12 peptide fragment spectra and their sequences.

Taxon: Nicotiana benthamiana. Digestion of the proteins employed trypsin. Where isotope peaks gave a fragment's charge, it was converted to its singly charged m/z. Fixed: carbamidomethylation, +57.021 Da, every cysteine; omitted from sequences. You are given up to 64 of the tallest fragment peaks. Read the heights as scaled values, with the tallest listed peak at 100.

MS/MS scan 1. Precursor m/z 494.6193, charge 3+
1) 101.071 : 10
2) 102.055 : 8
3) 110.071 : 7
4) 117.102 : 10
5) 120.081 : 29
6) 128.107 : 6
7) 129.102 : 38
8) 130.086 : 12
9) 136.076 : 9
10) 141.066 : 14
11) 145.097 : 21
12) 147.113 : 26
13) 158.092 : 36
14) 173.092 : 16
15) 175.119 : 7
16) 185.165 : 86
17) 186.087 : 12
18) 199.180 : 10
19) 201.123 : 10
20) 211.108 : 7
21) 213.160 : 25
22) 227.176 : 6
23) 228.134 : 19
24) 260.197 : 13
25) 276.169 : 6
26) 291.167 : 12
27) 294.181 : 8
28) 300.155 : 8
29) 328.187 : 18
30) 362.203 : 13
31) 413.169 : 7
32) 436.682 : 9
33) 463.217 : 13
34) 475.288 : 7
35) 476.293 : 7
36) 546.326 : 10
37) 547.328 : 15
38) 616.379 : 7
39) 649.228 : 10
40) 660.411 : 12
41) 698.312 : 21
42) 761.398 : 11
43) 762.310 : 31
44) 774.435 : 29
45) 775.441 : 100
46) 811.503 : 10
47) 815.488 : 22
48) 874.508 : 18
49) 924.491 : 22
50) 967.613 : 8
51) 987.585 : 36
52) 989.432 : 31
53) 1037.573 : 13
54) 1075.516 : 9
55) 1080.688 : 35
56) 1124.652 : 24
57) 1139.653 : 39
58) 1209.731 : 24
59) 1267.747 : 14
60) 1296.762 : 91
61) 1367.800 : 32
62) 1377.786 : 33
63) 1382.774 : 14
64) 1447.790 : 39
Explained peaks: 1296.762 y11, 129.102 y1-H2O, 158.092 a2, 1080.688 y9, 1367.800 y12, 147.113 y1, 1209.731 y10, 260.197 y2, 186.087 b2, 130.086 y1-NH3, 811.503 y7, 101.071 immonium Q, 967.613 y8, 102.055 immonium E
Leading candidate: NASELRPVNQLLK (confidence 99%)

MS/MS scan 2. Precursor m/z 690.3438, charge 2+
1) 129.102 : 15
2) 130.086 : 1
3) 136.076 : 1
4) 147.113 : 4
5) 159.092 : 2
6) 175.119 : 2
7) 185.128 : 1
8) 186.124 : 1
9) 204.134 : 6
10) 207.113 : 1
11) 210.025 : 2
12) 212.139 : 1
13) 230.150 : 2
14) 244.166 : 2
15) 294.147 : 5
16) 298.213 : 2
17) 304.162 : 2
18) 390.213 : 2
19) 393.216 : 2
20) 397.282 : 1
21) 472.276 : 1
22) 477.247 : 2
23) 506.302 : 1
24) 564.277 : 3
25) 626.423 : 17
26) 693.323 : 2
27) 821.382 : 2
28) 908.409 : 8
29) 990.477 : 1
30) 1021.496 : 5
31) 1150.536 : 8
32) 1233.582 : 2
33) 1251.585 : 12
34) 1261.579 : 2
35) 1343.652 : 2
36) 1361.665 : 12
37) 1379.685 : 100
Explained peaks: 1379.685 prec, 129.102 y1-H2O, 1251.585 y11, 908.409 y8, 1150.536 y10, 204.134 y2, 1021.496 y9, 147.113 y1, 564.277 y5, 1233.582 b11, 390.213 y3, 477.247 y4, 230.150 b2, 159.092 immonium W, 821.382 y7, 693.323 y6, 186.124 y2-H2O, 130.086 y1-NH3, 212.139 b2-H2O, 990.477 b9, 472.276 b4
Leading candidate: KTELSQESSWGK (confidence 99%)

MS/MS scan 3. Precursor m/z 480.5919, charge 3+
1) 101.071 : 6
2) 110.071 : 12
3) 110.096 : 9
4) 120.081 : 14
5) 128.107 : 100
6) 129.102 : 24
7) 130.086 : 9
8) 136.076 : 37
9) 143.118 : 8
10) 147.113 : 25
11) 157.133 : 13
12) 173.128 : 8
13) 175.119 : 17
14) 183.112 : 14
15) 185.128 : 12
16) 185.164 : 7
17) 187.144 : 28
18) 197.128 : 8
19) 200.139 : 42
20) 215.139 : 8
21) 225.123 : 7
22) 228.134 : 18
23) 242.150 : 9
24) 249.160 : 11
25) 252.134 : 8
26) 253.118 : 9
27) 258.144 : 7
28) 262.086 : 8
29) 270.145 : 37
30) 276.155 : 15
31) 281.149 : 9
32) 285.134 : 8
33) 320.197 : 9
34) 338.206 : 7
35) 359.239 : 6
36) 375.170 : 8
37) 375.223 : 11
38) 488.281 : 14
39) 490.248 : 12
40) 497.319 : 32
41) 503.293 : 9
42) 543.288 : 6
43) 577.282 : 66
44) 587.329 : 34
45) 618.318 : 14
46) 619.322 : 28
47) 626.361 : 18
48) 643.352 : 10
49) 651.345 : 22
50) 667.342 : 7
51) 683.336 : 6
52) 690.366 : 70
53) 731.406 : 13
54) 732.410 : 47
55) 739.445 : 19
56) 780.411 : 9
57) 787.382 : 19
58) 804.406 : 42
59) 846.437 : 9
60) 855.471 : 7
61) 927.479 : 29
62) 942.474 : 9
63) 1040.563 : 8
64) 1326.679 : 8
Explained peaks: 497.319 y4, 619.322 y10-H2O++, 739.445 y6, 626.361 y5, 175.119 y1, 157.133 a2, 185.128 b2, 249.160 y4++, 1326.679 y11
Leading candidate: IASENWIEPPKR (confidence 90%)

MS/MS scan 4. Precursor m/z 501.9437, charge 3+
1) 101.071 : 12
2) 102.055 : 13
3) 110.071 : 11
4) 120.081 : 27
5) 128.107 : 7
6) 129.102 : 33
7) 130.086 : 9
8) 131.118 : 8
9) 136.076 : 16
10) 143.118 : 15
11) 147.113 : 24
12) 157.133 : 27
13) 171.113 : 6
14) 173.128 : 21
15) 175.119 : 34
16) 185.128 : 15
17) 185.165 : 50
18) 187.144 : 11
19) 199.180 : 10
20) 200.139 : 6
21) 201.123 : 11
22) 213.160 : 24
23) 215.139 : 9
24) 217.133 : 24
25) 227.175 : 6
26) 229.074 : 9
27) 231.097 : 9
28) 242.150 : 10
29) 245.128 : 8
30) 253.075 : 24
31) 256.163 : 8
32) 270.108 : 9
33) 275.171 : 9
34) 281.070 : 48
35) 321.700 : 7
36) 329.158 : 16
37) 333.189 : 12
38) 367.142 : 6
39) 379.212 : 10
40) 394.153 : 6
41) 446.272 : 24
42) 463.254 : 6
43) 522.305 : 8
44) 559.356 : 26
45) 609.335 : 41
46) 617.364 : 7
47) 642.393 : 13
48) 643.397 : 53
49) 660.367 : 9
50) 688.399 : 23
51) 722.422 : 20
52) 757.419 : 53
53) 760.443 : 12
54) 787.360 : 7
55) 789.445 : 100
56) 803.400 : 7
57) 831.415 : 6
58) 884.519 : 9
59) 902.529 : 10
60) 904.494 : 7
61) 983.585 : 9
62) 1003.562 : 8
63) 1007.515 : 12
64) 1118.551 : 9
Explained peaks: 129.102 y1-H2O, 157.133 a2, 120.081 immonium F, 147.113 y1, 185.128 b2, 102.055 immonium E, 101.071 immonium Q, 1007.515 y8, 1118.551 y9-NH3, 130.086 y1-NH3, 256.163 b3, 617.364 y5
Leading candidate: LAALQNEFENVKK (confidence 90%)

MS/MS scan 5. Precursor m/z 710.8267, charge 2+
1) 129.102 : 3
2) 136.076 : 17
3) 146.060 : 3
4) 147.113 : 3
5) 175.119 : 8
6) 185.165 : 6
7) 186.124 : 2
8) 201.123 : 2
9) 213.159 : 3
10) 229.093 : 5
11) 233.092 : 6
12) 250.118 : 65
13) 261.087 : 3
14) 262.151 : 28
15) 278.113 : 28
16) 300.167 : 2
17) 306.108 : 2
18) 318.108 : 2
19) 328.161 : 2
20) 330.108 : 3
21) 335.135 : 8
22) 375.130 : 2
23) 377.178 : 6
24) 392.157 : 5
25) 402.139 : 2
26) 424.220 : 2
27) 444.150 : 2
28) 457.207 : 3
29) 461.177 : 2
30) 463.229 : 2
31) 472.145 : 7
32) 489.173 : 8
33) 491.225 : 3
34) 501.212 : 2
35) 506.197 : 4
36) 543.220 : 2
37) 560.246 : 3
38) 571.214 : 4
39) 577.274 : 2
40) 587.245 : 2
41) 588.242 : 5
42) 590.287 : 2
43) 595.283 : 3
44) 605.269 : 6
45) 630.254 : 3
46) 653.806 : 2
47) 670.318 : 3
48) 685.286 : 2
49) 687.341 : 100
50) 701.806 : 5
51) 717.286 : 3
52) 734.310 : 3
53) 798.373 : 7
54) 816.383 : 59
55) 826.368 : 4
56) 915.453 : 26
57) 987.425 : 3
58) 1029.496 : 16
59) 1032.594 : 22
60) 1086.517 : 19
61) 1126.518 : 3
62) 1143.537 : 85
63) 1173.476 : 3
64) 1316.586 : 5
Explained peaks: 687.341 y6, 1143.537 y11, 250.118 a2, 816.383 y7, 278.113 b2, 262.151 y2, 915.453 y8, 1086.517 y10, 136.076 immonium Y, 1029.496 y9, 489.173 b5-NH3, 175.119 y1, 335.135 b3, 798.373 y7-H2O, 377.178 y3, 605.269 b6, 588.242 b6-NH3, 392.157 b4, 229.093 int(GGN), 506.197 b5, 261.087 b2-NH3, 717.286 b7-NH3, 1126.518 y11-NH3, 734.310 b7, 670.318 y6-NH3, 577.274 a6, 590.287 y5, 318.108 b3-NH3, 328.161 int(GGNV), 375.130 b4-NH3, 653.806 y12++
Leading candidate: NYGGNVEPNVDSR (confidence 99%)

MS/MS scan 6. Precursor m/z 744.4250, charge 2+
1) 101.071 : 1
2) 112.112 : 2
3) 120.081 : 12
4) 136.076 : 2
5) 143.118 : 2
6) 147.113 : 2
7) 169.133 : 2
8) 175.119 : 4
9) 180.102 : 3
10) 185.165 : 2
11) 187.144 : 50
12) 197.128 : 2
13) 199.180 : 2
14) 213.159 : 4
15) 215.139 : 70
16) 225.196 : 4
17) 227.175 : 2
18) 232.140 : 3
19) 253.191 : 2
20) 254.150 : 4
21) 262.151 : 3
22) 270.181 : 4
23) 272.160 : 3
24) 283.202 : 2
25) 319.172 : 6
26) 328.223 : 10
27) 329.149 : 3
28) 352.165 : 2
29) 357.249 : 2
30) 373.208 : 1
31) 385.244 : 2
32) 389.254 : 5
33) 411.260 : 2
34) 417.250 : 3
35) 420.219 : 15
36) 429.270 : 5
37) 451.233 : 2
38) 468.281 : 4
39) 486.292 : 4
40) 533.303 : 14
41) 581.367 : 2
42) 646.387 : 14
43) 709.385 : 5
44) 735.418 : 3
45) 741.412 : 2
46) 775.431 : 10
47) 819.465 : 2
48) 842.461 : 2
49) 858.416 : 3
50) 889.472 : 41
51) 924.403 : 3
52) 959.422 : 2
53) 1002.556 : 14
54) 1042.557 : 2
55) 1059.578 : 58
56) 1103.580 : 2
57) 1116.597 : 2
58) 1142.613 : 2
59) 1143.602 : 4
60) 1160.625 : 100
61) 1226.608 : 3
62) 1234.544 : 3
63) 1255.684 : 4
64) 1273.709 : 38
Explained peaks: 1160.625 y11, 215.139 b2, 1059.578 y10, 187.144 a2, 889.472 y8, 1273.709 y12, 420.219 y4, 646.387 y6, 1002.556 y9, 533.303 y5, 775.431 y7, 328.223 b3, 319.172 y3, 429.270 b4, 468.281 b5-H2O, 1143.602 y11-NH3, 254.150 int(ITG-H2O), 486.292 b5, 175.119 y1, 272.160 int(ITG), 735.418 prec-H2O++, 232.140 y2, 199.180 int(LI-CO), 1142.613 y11-H2O, 385.244 int(LITG), 197.128 b2-H2O, 1042.557 y10-NH3, 581.367 b6-H2O, 842.461 b8, 227.175 int(LI), 411.260 b4-H2O
Leading candidate: TLITGLNELLTSGR (confidence 99%)

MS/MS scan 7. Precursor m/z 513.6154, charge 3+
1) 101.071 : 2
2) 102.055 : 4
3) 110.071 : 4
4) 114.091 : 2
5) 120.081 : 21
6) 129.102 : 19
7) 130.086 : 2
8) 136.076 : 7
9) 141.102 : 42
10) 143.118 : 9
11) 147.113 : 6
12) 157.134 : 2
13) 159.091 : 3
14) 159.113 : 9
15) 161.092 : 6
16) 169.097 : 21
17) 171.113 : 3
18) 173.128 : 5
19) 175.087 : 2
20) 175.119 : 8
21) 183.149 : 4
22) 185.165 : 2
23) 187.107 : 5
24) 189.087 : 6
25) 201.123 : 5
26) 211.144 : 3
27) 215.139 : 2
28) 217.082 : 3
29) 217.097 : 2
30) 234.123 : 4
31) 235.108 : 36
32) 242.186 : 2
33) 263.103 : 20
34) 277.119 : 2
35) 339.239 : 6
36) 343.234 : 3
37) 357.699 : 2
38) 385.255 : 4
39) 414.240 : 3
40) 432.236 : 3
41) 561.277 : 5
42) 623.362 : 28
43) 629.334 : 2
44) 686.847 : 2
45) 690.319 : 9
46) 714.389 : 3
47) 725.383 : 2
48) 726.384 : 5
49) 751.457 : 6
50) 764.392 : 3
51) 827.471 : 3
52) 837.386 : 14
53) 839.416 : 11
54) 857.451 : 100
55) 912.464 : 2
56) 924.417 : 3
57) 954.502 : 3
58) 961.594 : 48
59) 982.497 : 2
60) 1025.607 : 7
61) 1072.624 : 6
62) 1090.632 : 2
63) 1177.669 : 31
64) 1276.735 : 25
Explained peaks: 961.594 y8, 235.108 a2, 1177.669 y10, 623.362 y5, 1276.735 y11, 120.081 immonium F, 263.103 b2, 175.119 y1, 1072.624 y9-H2O, 751.457 y6, 339.239 int(PLK), 110.071 immonium H, 102.055 immonium E, 1090.632 y9
Leading candidate: DFVSEPLKPHLTR (confidence 99%)

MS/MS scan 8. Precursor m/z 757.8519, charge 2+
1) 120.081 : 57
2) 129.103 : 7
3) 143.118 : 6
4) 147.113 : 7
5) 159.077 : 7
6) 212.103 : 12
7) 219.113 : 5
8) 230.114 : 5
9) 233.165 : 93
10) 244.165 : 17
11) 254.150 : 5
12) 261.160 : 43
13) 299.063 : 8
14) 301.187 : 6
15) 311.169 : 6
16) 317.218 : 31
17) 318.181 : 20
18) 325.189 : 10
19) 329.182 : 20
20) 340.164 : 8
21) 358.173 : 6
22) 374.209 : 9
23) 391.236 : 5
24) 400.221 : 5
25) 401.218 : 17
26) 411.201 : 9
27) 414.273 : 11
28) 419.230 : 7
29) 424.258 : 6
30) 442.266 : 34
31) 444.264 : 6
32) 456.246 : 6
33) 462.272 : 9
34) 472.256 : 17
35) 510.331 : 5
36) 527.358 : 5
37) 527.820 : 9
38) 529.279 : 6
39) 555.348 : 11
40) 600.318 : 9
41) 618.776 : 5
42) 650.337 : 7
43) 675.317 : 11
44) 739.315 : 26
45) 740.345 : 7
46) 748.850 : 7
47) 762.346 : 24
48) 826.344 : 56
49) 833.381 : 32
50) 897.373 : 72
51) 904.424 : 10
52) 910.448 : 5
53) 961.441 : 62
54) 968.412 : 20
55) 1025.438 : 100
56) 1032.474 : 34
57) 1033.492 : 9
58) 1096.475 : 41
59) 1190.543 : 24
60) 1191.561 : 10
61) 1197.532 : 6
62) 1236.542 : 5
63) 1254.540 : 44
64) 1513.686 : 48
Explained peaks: 1025.438 y10, 233.165 a2, 897.373 y8, 961.441 y10-CH4SO, 120.081 immonium F, 826.344 y7, 1254.540 y13, 261.160 b2, 1096.475 y11, 1032.474 y11-CH4SO, 833.381 y8-CH4SO, 739.315 y6, 1190.543 y13-CH4SO, 762.346 y7-CH4SO, 968.412 y9, 318.181 b3, 244.165 y2, 401.218 b4-H2O, 472.256 b5-H2O, 212.103 int(NP), 675.317 y14-H2O++, 904.424 y9-CH4SO, 600.318 b7-H2O, 159.077 int(GT), 748.850 prec-H2O++, 129.103 y1-H2O, 419.230 b4, 147.113 y1, 1197.532 y12, 529.279 b6-H2O, 618.776 y13-H2O++, 391.236 a4, 1236.542 y13-H2O, 230.114 int(GTA)
Leading candidate: FLGTAGAASSM(ox)M(ox)NPK (confidence 99%)

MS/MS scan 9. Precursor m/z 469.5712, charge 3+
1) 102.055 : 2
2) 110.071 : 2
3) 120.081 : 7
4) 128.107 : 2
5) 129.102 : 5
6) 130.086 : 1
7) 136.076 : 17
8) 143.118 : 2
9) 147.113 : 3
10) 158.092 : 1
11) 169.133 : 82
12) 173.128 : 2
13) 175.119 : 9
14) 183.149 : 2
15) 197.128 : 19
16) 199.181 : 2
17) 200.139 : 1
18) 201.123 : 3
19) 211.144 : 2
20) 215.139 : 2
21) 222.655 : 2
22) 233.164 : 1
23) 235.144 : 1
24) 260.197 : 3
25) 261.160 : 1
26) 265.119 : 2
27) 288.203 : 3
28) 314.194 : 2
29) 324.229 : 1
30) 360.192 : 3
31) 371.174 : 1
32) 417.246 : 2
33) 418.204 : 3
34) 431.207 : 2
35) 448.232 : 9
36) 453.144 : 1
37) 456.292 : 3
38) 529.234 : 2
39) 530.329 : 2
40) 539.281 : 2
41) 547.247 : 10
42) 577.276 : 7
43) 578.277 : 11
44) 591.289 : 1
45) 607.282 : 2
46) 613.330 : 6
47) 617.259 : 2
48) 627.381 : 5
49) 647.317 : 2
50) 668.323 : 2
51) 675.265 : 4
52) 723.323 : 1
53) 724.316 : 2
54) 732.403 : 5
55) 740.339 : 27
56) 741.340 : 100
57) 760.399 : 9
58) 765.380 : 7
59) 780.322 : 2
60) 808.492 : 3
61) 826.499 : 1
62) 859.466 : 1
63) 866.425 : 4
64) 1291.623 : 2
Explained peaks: 136.076 immonium Y, 175.119 y1, 627.381 y5, 617.259 b5, 417.246 y3, 102.055 immonium E, 530.329 y4, 780.322 b6, 314.194 y5++, 158.092 y1-NH3
Leading candidate: KPDEM(ox)YPLLER (confidence 90%)

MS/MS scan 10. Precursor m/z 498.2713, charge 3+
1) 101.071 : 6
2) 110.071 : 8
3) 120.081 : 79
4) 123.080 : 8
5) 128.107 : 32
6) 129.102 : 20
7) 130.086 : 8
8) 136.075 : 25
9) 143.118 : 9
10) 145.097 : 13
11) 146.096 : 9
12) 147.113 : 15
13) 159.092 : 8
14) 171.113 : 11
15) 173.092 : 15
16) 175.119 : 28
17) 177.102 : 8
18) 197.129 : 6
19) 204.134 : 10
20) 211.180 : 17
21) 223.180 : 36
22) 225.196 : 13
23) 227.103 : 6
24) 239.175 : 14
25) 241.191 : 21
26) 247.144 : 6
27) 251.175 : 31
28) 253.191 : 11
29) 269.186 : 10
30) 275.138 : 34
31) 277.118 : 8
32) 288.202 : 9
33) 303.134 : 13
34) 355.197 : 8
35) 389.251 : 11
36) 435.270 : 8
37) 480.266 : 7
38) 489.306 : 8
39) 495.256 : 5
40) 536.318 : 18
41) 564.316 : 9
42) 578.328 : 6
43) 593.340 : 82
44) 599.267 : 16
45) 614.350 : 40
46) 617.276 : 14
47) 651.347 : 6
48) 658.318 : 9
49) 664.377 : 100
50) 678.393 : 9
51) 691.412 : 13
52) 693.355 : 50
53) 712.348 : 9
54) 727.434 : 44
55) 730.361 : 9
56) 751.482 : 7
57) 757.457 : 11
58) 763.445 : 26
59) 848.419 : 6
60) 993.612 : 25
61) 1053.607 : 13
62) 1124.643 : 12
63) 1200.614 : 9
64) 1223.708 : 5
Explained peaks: 664.377 y6, 593.340 y5, 120.081 immonium F, 175.119 y1, 763.445 y7, 536.318 y4, 599.267 b6-H2O, 173.092 b2, 617.276 b6, 145.097 a2, 389.251 y3, 712.348 b7-H2O, 288.202 y2, 730.361 b7
Leading candidate: TAIDESLVAGFTIR (confidence 99%)

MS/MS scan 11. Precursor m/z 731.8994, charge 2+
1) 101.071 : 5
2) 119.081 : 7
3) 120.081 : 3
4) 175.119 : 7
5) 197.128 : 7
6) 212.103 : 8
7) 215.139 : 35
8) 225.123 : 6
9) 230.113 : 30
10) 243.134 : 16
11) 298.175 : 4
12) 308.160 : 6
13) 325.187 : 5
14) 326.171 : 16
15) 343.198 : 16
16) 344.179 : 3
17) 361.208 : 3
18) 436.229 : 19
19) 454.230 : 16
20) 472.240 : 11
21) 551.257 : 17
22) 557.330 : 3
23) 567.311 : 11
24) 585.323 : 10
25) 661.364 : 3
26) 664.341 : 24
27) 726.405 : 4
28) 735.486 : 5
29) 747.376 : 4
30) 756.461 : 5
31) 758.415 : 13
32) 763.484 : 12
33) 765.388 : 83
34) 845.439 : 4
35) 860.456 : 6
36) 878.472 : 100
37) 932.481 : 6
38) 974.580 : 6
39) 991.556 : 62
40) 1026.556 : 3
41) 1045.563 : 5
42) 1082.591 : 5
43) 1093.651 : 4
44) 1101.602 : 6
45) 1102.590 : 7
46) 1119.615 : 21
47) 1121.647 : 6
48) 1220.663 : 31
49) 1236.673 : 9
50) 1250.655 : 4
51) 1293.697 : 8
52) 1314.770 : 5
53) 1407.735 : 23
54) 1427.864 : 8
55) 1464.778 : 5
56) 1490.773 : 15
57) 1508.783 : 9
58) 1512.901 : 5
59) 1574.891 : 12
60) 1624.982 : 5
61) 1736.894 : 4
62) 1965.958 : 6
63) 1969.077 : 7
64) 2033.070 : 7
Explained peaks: 878.472 y7, 765.388 y6, 991.556 y8, 215.139 a2, 1220.663 y10, 230.113 int(TQ), 664.341 y5, 1119.615 y9, 436.229 y3, 551.257 y4, 454.230 b4-H2O, 343.198 int(ITQ), 326.171 b3-H2O, 243.134 b2, 567.311 b5-H2O, 472.240 b4, 585.323 b5, 212.103 int(TQ-H2O), 1102.590 y9-NH3, 175.119 y1, 860.456 y7-H2O, 1101.602 y9-H2O, 225.123 b2-H2O, 101.071 immonium Q, 325.187 int(ITQ-H2O), 747.376 y6-H2O, 557.330 a5, 344.179 b3, 120.081 immonium F
Leading candidate: EITQLLTLDNFR (confidence 99%)

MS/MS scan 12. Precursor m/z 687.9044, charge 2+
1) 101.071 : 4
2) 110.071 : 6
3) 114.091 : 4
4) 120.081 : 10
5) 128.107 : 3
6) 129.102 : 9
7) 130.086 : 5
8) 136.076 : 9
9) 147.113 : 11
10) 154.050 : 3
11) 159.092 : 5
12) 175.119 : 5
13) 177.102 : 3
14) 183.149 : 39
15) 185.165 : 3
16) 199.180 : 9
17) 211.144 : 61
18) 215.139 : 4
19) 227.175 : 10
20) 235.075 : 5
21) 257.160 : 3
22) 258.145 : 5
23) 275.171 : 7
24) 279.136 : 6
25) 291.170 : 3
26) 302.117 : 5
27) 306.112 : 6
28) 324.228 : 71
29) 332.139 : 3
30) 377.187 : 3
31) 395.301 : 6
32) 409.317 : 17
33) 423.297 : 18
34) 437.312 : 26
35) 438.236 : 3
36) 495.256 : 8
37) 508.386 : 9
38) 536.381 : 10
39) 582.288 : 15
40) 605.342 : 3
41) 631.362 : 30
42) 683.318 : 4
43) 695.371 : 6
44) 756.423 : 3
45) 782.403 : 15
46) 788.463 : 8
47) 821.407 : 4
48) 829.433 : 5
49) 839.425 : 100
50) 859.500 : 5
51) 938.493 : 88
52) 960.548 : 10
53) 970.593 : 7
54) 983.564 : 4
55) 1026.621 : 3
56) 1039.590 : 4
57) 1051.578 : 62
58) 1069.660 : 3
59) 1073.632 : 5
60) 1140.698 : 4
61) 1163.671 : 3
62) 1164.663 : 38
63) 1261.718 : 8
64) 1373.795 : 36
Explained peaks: 839.425 y8, 938.493 y9, 324.228 b3, 1051.578 y10, 211.144 b2, 183.149 a2, 1164.663 y11, 631.362 y12++, 437.312 b4, 423.297 int(PLLV), 409.317 a4, 782.403 y7, 582.288 y5, 147.113 y1, 536.381 b5, 227.175 int(LL), 129.102 y1-H2O, 199.180 int(LL-CO), 136.076 immonium Y, 508.386 a5, 1261.718 y12, 495.256 y4, 275.171 y2, 695.371 y6, 258.145 y2-NH3, 130.086 y1-NH3, 101.071 immonium Q, 821.407 y8-H2O, 257.160 y2-H2O, 438.236 y3
Leading candidate: LPLLVGSLSGYQK (confidence 99%)